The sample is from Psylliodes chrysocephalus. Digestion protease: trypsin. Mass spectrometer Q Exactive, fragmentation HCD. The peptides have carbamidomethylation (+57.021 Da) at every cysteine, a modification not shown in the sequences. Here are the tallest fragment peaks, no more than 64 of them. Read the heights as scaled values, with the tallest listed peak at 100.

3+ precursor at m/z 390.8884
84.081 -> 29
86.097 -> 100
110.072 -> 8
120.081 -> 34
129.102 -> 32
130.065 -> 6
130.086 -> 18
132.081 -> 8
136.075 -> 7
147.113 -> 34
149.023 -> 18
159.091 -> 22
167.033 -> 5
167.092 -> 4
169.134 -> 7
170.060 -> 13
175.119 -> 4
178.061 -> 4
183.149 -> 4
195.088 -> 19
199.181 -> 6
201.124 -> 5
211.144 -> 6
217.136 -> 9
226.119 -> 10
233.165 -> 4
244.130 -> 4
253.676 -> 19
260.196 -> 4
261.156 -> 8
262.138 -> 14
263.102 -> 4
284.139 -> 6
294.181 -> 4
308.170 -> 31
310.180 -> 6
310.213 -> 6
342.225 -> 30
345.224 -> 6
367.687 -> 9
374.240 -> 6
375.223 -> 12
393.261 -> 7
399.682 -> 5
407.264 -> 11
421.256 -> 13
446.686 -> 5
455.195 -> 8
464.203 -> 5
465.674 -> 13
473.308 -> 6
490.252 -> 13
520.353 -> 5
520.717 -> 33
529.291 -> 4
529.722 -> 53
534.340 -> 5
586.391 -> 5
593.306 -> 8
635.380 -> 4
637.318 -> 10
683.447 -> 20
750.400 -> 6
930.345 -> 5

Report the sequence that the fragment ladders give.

The 3+ precursor at m/z 390.8884 corresponds to a neutral mass of 1169.643 Da.

The y series is read from the C-terminus and starts from water plus a proton (19.018):
y1 147.113: +128.095 = K
y2 262.138: +115.025 = D
y3 375.223: +113.085 = L/I
y4 490.252: +115.029 = D
y5 637.318: +147.066 = F
y6 750.400: +113.082 = L/I
From the end of the y ladder to the whole peptide (MH+): 420.25 = an unassigned stretch

We read the b series from the N-terminus, starting from a proton (1.007):
b ion 308.170: +307.163 = an unassigned stretch
b ion 421.256: +113.086 = L/I
b ion 534.340: +113.084 = L/I

Together the steps give {307.163}LLFDLDK, with each open stretch written as its mass. Each L may be isoleucine.

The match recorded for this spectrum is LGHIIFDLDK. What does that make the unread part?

The gap of 307.163 is LGH, calculated 307.164.
Calculated mass 1169.644 Da; observed 1169.643 Da.

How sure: 99%
Explained peaks:
  86.097 Imm-L/I
  147.113 y1
  120.081 Imm-F
  129.102 y1-H2O
  308.170 b3
  84.081 Imm-K-NH3
  130.086 y1-NH3
  262.138 y2
  490.252 y4
  421.256 b4
  375.223 y3
  637.318 y5
  110.072 Imm-H
  393.261 a4
  750.400 y6
  534.340 b5
  529.291 y9++
  244.130 y2-H2O